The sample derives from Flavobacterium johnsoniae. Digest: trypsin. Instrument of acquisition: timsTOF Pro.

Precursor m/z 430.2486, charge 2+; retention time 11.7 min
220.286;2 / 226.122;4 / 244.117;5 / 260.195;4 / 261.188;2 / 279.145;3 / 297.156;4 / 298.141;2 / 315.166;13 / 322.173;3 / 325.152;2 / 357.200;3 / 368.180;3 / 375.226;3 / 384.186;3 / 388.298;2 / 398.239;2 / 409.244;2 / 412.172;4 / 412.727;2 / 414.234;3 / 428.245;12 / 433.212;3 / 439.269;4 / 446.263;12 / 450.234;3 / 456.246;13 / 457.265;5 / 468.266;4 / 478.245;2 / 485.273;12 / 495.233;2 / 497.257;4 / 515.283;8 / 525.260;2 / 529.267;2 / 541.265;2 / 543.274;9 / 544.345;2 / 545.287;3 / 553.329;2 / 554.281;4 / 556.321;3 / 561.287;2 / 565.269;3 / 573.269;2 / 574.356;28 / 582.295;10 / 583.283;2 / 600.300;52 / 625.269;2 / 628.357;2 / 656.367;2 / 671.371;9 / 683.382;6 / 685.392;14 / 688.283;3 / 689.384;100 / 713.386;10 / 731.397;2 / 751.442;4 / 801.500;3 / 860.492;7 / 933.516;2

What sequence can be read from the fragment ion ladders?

Precursor neutral mass is 858.483 Da (m/z 430.2486, charge state 2+).

Reading from the C-terminal end, the y series starts at water plus a proton (19.018):
y2 260.195: +241.177 = a gap that fits K + L/I (order open)
y3 375.226: +115.031 = D
y4 446.263: +71.037 = A
y5 574.356: +128.093 = K
y6 689.384: +115.028 = D
The gap from the last y ion to the whole peptide (MH+) is 170.11, which corresponds to a gap that fits A + V, or G + L/I (order open)

The b-ion series, read from the N-terminus, with a start of 1.007 (one proton):
b ion 414.234: +413.227 = a gap, left open
b ion 485.273: +71.039 = A
b ion 600.300: +115.027 = D
b ion 713.386: +113.086 = L/I
Subtracting water and the last b ion from MH+: 128.09 = K

That gives [170.11 Da]DKADLK; these steps do not settle the rest. Leu and Ile weigh the same, so both are written L.

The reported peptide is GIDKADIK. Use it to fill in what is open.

170.11 Da is GI, whose residues add up to 170.106.
Total: 858.481 Da calculated, 858.483 Da from the precursor.

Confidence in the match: 0.99
Peak identities: 260.195 (y2) | 375.226 (y3) | 446.263 (y4) | 574.356 (y5) | 689.384 (y6) | 414.234 (b4) | 485.273 (b5) | 600.300 (b6) | 713.386 (b7) | 357.200 (b7 2+) | 428.245 (y4-H2O) | 671.371 (y6-H2O) | 582.295 (b6-H2O) | 583.283 (b6-NH3) | 685.392 (a7) | 315.166 (int. DKA)